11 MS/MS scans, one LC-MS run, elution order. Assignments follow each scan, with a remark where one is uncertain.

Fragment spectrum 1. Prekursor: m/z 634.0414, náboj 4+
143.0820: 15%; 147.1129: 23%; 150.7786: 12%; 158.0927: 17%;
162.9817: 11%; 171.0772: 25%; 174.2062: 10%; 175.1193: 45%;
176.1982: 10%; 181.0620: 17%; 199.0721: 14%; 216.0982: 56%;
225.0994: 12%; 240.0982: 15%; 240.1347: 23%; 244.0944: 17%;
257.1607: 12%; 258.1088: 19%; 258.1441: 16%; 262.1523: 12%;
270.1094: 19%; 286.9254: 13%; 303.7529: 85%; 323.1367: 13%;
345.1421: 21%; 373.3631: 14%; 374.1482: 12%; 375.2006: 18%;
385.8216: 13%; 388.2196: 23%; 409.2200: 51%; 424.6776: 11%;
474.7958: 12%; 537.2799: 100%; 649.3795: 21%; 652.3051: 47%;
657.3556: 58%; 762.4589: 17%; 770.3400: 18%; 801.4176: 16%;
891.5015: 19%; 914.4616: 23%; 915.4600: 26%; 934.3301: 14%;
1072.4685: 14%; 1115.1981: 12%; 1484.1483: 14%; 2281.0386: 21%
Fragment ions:
ion	m/z
y1-17	158.09
y1	175.12
b2-17	199.07
b2	216.10
int ADG	244.09
y2	262.15
b3	345.14
y3	409.22
y5	537.28
y6	652.31
b15^2	770.34
Suggested sequence: SQEKPSADGESSHQAVGGQDGAFSR isolated at M+1 (90%)
PTMs: none | Observed mass: 2532.136 Da (M+1 peak)

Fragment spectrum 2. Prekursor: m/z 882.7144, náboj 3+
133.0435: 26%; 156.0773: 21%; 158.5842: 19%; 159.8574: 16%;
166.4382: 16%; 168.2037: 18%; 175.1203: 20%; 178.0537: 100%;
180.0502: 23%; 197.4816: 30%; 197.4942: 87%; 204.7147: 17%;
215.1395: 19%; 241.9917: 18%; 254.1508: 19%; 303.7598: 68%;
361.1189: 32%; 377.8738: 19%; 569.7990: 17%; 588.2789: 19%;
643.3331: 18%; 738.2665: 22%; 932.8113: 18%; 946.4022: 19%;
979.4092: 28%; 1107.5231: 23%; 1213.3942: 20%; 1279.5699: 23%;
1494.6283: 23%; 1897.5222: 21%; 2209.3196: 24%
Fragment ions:
ion	m/z
imm C(cam)	133.04
y1	175.12
b2	215.14
y6-17^2	361.12
y6	738.27
y8	979.41
y12	1494.63
Suggested sequence: ITC[+57.0215]EAC[+57.0215]PVGYEEEKIQGEC[+57.0215]C[+57.0215]GR isolated at M+1 (90%)
PTMs: carbamidomethylation on C3, carbamidomethylation on C6, carbamidomethylation on C19 and carbamidomethylation on C20 | Observed mass: 2645.121 Da (M+1 peak)

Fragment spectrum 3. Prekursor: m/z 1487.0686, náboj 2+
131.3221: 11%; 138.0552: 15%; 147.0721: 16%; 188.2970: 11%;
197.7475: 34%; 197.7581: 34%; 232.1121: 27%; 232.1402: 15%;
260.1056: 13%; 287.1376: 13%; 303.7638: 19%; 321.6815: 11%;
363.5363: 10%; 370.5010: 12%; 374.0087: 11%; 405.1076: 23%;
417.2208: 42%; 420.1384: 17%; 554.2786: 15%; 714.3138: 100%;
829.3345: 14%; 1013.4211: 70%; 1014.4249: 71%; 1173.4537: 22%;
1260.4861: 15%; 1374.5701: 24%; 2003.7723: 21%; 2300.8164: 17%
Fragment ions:
ion	m/z
a2	232.11
y2	232.14
b2	260.11
int C[+57.0215]ED	405.11
y4	417.22
b3	420.14
y5	554.28
y6	714.31
y7	829.33
y9	1013.42
y9+i	1014.42
y10	1173.45
y11	1260.49
Suggested sequence: C[+57.0215]VC[+57.0215]EDGFTGPDC[+57.0215]AELSC[+57.0215]PSDC[+57.0215]HGQGR isolated at M+2 (90%)
PTMs: carbamidomethylation on C1, carbamidomethylation on C3, carbamidomethylation on C12, carbamidomethylation on C17 and carbamidomethylation on C21 | Observed mass: 2972.123 Da (M+2 peak)

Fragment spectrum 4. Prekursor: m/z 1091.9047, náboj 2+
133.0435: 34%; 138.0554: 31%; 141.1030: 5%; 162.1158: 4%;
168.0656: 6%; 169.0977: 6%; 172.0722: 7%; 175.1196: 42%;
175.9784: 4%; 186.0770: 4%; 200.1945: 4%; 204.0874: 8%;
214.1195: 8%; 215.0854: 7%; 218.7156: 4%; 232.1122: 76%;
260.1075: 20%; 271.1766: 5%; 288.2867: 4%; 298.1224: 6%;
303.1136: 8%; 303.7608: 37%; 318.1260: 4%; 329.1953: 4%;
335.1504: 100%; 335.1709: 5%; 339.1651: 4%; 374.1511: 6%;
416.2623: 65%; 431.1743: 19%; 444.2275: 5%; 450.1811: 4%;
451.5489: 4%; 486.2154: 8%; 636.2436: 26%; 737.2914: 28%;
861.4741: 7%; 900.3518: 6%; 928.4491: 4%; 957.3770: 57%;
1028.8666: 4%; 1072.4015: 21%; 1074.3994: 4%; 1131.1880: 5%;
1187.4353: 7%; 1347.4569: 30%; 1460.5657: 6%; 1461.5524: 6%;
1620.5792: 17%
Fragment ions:
ion	m/z
a1	133.04
int NG	172.07
y1	175.12
int VN	214.12
a2	232.11
b2	260.11
int NGM	303.11
y2-17	318.13
y2	335.15
b3	374.15
b4	431.17
y3	450.18
y5	636.24
y6	737.29
y7	900.35
y8	957.38
y9	1072.40
y10	1187.44
y11	1347.46
y13	1620.58
Suggested sequence: C[+57.0215]VNGMC[+57.0215]IC[+57.0215]DDGYTGEDC[+57.0215]R isolated at M+1 (90%)
PTMs: carbamidomethylation on C1, carbamidomethylation on C6, carbamidomethylation on C8 and carbamidomethylation on C17 | Observed mass: 2181.795 Da (M+1 peak)

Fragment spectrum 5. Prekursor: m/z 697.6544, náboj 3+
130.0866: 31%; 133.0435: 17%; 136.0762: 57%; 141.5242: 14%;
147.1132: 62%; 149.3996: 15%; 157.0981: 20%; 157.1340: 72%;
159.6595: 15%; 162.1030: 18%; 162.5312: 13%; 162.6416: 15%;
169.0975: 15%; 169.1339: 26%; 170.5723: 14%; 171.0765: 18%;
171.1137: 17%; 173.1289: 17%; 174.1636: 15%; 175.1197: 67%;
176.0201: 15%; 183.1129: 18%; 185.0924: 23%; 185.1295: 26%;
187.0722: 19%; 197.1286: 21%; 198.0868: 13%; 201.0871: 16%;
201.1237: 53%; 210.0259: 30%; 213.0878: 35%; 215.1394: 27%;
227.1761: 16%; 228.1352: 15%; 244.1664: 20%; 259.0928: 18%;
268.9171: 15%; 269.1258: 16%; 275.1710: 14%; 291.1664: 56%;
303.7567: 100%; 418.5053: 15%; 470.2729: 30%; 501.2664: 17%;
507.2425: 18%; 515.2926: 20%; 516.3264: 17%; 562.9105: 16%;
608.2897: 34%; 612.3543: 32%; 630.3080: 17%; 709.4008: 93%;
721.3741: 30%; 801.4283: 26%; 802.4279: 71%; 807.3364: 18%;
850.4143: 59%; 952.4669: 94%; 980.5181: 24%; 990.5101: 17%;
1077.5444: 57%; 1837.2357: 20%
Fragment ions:
ion	m/z
y1-17	130.09
y1	147.11
a2	157.13
b2	185.13
int GNP	269.13
y3	291.17
y5	507.24
y6	608.29
y7	721.37
y8	850.41
Suggested sequence: AIEDEGGNPDEIEITSEGSK isolated at M+1 (90%)
PTMs: none | Observed mass: 2089.941 Da (M+1 peak)

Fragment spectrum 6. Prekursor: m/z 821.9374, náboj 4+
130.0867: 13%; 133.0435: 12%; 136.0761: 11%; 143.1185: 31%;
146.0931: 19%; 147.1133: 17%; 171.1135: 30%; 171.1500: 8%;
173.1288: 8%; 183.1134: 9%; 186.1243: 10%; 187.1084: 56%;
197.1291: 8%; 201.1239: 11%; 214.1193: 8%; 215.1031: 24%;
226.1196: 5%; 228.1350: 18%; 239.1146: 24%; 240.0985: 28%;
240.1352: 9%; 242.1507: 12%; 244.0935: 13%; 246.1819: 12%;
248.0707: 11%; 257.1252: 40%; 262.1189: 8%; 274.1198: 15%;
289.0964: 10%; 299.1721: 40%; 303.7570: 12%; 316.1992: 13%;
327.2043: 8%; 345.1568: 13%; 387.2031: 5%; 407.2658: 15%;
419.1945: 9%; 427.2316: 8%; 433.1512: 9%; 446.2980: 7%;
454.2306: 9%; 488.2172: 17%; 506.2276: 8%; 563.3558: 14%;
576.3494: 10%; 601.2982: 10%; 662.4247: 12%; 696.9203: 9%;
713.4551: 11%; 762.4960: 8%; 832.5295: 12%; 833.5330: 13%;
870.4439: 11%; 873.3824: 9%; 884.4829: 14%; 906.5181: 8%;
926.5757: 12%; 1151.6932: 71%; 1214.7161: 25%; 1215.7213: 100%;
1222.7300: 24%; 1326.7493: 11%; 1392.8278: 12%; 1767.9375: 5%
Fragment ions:
ion	m/z
y1-17	130.09
imm C(cam)	133.04
y1	147.11
a2	187.11
b2	215.10
int IAG	242.15
y2	246.18
int QGL	299.17
int LNV	327.20
b4	419.19
int SC[+57.0215]QG	433.15
y4	446.30
b5-18	488.22
b5	506.23
y11^2	576.35
b6-18	601.30
y14^2	696.92
y7	713.46
y17^2	884.48
y9	926.58
y11	1151.69
y12	1222.73
y14	1392.83
Suggested sequence: DVFGSIAGSDQLNVISC[+57.0215]QGLAPQGRPGISLVK isolated at M+1 (85%)
PTMs: carbamidomethylation on C17 | Observed mass: 3283.720 Da (M+1 peak)

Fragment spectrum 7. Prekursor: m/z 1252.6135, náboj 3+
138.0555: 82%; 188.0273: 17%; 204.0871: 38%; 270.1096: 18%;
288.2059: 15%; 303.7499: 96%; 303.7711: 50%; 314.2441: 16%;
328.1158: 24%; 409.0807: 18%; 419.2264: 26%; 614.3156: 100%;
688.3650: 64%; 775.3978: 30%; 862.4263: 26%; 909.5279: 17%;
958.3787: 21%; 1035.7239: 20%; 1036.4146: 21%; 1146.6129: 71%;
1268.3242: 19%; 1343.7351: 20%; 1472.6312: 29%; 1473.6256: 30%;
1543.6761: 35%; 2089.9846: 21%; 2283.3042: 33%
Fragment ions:
ion	m/z
int GPD	270.11
int PDD	328.12
y4	419.23
y7	688.37
y8	775.40
y9	862.43
b12	1146.61
y14	1472.63
y14+i	1473.63
y15	1543.68
Suggested sequence: KGVPGPPPDSLTPVGPDDAIDALASDFTC[+57.0215]SSPTASGQK isolated at M+3 (60%)
Observed mass: 3754.819 Da (M+3 peak)

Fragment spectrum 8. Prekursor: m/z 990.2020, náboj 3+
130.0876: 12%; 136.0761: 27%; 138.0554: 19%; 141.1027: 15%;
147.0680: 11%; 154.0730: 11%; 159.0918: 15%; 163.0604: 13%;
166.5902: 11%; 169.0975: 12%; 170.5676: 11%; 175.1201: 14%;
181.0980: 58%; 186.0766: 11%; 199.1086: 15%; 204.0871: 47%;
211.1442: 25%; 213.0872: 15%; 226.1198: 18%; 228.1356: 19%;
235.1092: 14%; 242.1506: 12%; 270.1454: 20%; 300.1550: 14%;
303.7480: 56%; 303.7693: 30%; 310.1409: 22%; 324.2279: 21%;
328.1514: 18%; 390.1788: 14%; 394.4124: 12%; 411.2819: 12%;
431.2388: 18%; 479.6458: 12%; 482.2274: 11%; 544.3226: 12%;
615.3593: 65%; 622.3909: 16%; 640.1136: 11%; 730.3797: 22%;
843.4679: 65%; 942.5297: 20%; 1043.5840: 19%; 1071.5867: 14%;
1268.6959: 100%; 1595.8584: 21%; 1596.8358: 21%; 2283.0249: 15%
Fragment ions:
ion	m/z
y1	175.12
b2	228.14
int TPA	270.15
int LDA	300.16
int PTE-18	310.14
int PLL	324.23
int PTE	328.15
y3	431.24
int PDTPA	482.23
y4	544.32
y5	615.36
b6	622.39
y6	730.38
y7	843.47
y8	942.53
y9	1043.58
y11	1268.70
y14	1595.86
Suggested sequence: VQPLLAPDTPATPAPTEPQTVLDALQQR isolated at M+1 (90%)
PTMs: none | Observed mass: 2967.584 Da (M+1 peak)

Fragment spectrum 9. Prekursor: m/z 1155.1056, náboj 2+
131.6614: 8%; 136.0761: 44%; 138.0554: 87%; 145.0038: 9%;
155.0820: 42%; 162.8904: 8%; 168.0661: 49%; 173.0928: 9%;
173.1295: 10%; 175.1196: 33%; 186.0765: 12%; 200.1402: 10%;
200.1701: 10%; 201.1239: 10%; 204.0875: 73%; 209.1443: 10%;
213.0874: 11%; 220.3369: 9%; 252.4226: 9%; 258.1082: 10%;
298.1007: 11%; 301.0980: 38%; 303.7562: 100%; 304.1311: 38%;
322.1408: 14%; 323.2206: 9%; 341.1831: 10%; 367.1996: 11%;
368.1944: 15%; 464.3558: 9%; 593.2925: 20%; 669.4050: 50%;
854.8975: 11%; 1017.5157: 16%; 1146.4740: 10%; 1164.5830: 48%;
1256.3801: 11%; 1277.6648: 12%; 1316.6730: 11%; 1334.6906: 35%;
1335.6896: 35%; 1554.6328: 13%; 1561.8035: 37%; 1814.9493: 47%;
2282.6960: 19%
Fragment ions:
ion	m/z
y1	175.12
b3-18	304.13
b3	322.14
int PGVN	368.19
y7	669.41
y10	1017.52
y11	1164.58
y12	1277.66
y13-18	1316.67
y13	1334.69
y13+i	1335.69
y15	1561.80
y18	1814.95
Suggested sequence: SSFATPGVNLGLFC[+57.0215]STPGVALGR isolated at M+1 (90%)
PTMs: carbamidomethylation on C14 | Observed mass: 2308.197 Da (M+1 peak)

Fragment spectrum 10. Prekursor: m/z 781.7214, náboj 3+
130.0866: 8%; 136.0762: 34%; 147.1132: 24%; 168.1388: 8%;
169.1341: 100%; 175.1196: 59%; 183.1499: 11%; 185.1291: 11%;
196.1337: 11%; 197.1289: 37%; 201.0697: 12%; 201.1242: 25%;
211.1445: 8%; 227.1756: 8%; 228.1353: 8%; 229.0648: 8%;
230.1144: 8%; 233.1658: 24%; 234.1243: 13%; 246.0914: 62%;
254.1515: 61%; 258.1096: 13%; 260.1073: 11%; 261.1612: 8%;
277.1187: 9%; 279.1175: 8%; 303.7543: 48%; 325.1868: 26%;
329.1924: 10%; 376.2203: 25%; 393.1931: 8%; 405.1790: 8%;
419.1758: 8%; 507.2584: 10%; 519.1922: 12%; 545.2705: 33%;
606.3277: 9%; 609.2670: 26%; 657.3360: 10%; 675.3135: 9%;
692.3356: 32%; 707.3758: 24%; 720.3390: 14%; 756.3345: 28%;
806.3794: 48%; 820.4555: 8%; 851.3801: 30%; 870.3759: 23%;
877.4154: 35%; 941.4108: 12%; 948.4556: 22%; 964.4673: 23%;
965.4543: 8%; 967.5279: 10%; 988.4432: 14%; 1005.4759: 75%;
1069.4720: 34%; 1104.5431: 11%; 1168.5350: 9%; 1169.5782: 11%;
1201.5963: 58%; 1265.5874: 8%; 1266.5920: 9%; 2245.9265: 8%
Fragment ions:
ion	m/z
y1	175.12
b2	185.13
int VGA	228.14
int PVG	254.15
int PVGA	325.19
y3-64	329.19
y3	393.19
int QEF	405.18
y5-64	545.27
y5	609.27
y6-64	692.34
b6	720.34
y6	756.33
y7-64	806.38
b7	851.38
y7	870.38
y8-64	877.42
y8	941.41
y9-64	948.46
b8	964.47
y18-17^2	1005.48
y10	1069.47
y11-64	1104.54
y11	1168.54
y12-64	1201.60
y12	1265.59
y12+i	1266.59
Suggested sequence: LAMQEFMILPVGAANFSEAM[+15.9949]R isolated at M+1 (99%)
PTMs: oxidation on M20 | Observed mass: 2342.142 Da (M+1 peak)

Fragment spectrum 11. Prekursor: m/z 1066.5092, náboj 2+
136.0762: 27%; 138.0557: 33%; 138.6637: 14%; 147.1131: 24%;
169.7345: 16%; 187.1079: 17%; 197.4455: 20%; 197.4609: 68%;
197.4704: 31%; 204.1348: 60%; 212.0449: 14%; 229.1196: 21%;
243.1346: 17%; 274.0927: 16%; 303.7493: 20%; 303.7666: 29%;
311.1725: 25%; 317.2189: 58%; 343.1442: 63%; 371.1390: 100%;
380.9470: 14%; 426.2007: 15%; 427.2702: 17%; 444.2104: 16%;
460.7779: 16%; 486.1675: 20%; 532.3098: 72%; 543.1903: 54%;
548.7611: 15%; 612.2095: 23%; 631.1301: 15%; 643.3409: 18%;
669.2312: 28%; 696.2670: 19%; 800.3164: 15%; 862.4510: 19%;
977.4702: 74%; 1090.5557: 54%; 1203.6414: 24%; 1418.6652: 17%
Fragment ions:
ion	m/z
y1	147.11
y2-17	187.11
y2	204.13
int LD	229.12
int LE	243.13
y3	317.22
a3	343.14
b3	371.14
y4-18	427.27
b4	486.17
y5	532.31
b5	543.19
b6-18	612.21
y6-17	643.34
b7-18	669.23
y8	862.45
y9	977.47
y10	1090.56
y11	1203.64
Suggested sequence: C[+57.0215]N[-17.0265]LDGSGLEIIDAMQSQLGK (75%)
Observed mass: 2131.004 Da

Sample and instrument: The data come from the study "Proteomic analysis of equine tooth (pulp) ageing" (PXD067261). Sampled organism(s): Equus caballus. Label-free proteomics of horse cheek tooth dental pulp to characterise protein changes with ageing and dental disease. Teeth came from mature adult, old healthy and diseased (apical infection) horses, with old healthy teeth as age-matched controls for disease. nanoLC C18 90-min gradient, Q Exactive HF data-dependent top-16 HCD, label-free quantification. The sample: material: dental pulp of cheek tooth; extract: guanidine hydrochloride extract. The digestion used trypsin. Instrument of acquisition: Q Exactive HF.